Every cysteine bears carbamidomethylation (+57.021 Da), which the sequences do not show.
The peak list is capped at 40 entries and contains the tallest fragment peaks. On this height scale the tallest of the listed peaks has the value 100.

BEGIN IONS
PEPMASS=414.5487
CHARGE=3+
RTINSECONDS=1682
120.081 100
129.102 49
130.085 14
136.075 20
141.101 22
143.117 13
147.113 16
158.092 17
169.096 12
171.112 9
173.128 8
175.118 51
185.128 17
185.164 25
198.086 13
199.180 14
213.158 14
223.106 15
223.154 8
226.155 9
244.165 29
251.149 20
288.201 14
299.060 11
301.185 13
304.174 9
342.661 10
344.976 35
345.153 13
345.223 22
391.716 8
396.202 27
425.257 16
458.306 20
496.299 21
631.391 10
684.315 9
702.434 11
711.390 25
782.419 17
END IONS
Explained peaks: 120.081 [immonium F] | 158.092 [y1-NH3] | 175.118 [y1] | 198.086 [b2-H2O] | 288.201 [y2] | 304.174 [y5-NH3 2+] | 345.153 [b3-H2O] | 391.716 [y7 2+] | 425.257 [y3] | 496.299 [y4] | 711.390 [y6] | 782.419 [y7]
Call: QSFPASQAHLR, confident, 99%
Elemental formula: C54H84N18O16; Monoisotopic mass: 1240.6313 Da; Mass error: -5.6 ppm; Share of listed intensity explained: 39%; Bonds covered: 6 of 10; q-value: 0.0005; Protein match: Alpha-2-macroglobulin (A2M, Q7SIH1); Location: 576-586; Taxon: Bos taurus; Observed mass: 1240.624 Da; Cleavage: one end was not made by the enzyme; Order not fixed by the main ion series: Q1-P4, S6-Q7

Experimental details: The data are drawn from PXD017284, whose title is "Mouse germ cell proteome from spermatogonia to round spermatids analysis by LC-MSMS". Source organism: Mus musculus. Recorded for this sample: material: male germ cells; fraction: fraction 5. Protease used: trypsin. MS instrument: Q Exactive HF | fragmentation: HCD.